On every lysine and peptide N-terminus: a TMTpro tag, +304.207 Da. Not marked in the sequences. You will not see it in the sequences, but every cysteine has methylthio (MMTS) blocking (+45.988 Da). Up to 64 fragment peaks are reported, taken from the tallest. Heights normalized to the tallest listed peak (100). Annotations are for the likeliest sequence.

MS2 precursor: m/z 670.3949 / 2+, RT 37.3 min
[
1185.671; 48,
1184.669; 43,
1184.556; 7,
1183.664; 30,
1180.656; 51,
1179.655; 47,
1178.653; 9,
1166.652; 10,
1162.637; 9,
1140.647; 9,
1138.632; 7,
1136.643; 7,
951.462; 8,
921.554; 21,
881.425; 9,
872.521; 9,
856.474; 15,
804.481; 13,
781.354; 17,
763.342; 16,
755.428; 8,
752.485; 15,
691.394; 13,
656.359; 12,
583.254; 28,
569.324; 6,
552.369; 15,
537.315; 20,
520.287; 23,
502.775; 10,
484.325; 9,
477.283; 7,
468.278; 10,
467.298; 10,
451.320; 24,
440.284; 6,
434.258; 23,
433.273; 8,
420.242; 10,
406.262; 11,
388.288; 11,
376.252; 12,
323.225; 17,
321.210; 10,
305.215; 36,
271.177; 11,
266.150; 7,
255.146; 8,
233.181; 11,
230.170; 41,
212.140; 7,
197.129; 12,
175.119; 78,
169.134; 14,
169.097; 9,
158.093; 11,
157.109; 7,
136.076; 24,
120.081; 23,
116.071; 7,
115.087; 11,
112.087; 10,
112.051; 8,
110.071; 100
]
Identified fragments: 175.119 (y1) | 484.325 (y4) | 872.521 (y8) | 468.278 (b1) | 569.324 (b2) | 656.359 (b3) | 755.428 (b4) | 856.474 (b5) | 157.109 (y1-H2O) | 158.093 (y1-NH3) | 271.177 (y2-NH3) | 467.298 (y4-NH3) | 440.284 (a1) | 112.087 (immonium R-NH3) | 136.076 (immonium Y) | 305.215 (cleaved tag)
First choice: YTSVTPVLR
Assignment confidence: secure
Other possibilities: none found
Modifications: only the fixed ones
Formula: C55[13C]7H103N13[15N]2O17
Explained intensity: 23%
Backbone bonds with an ion: 6 of 8
From protein: Polypyrimidine tract-binding protein 1 (PTBP1, P26599)
Taxon: Homo sapiens
Observed mass: 1338.775 Da
Specificity: one end was not made by the enzyme
Order not shown by the fragments: P6-L8

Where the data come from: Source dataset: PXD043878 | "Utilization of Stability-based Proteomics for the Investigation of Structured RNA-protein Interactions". The biological source of the sample is Homo sapiens. Sample details: strain: LNCaP; material: nuclear lysate. Cleaved with trypsin. Fragmentation: HCD; instrument: Orbitrap Exploris 480.